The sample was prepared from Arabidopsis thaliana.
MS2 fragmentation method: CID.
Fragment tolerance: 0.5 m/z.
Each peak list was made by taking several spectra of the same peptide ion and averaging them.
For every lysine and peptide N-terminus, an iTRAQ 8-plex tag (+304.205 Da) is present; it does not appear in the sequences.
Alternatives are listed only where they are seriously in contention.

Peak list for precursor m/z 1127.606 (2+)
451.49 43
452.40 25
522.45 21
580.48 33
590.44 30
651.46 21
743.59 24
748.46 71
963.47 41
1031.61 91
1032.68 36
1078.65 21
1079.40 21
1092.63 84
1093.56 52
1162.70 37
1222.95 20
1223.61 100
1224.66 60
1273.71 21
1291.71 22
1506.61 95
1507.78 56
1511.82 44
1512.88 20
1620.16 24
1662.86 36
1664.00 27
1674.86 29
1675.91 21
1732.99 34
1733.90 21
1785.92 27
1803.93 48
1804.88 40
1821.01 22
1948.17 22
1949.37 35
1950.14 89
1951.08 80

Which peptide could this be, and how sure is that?
- FQYGYEMPADILAK 0.99

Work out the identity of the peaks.
mz,ion
451.49,y1
522.45,y2
580.48,b2
743.59,b3
748.46,y4
963.47,b5
1031.61,y7
1032.68,y7 iso1
1092.63,b6
1093.56,b6 iso1
1162.70,y8
1223.61,b7
1224.66,b7 iso1
1273.71,y9-H2O
1291.71,y9
1506.61,b10
1507.78,b10 iso1
1511.82,y11
1512.88,y11 iso1
1674.86,y12
1675.91,y12 iso1
1732.99,b12
1733.90,b12 iso1
1785.92,b13-H2O or y13-NH3
1803.93,b13
1804.88,b13 iso1

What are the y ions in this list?
y1, y2, y4, y7, y8, y9, y11 and y12.